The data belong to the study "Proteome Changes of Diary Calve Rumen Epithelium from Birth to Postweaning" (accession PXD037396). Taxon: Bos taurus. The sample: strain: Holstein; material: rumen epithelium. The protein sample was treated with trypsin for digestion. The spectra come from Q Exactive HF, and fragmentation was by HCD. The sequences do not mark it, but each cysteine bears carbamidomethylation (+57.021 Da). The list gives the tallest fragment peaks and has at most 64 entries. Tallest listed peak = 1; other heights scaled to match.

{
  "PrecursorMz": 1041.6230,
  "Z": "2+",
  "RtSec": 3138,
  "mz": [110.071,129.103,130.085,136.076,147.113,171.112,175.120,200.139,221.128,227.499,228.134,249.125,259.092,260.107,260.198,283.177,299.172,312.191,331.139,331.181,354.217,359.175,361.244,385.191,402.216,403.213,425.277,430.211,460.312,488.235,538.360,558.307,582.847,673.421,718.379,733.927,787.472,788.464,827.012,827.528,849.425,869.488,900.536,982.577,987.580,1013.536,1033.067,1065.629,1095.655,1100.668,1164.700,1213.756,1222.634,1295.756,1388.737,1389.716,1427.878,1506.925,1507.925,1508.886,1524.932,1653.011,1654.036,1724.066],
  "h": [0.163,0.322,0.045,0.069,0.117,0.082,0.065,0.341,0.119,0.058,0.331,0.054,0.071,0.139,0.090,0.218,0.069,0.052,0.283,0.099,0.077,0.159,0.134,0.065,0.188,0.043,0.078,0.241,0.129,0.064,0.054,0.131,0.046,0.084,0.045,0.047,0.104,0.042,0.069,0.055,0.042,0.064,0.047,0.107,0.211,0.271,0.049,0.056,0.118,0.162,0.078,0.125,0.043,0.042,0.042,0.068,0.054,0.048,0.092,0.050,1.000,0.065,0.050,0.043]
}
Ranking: {"VAGMAKPTLIISLNGGVVTIK": "99%"}
Modifications: none; Error: +1.5 ppm; Matched intensity: 69%; Bond coverage: 17 of 20; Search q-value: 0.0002; Protein's organism: Bos taurus; Precursor neutral mass: 2081.231 Da
Fragment matches:
| m/z | ion |
|---|---|
| 1524.932 | y15 |
| 200.139 | a3 |
| 228.134 | b3 |
| 129.103 | y1-H2O |
| 430.211 | b5 |
| 987.580 | y10 |
| 402.216 | a5 |
| 1100.668 | y11 |
| 359.175 | b4 |
| 260.107 | int. AGM |
| 361.244 | y3 |
| 558.307 | b6 |
| 460.312 | y4 |
| 1213.756 | y12 |
| 1095.655 | b11 |
| 147.113 | y1 |
| 982.577 | b10 |
| 787.472 | y8 |
| 331.181 | a4 |
| 1507.925 | y15-NH3 |
| 260.198 | y2 |
| 673.421 | y7 |
| 171.112 | b2 |
| 425.277 | int. PTLI |
| 827.012 | y16²⁺ |
| 1653.011 | y16 |
| 869.488 | b9 |
| 538.360 | int. PTLII |
| 1427.878 | y14 |
| 312.191 | int. PTL |
| 1506.925 | y15-H2O |
| 733.927 | b15²⁺ |
| 900.536 | y9 |
| 582.847 | b12-H2O²⁺ |
| 130.085 | y1-NH3 |
| 1724.066 | y17 |
| 1295.756 | b13 |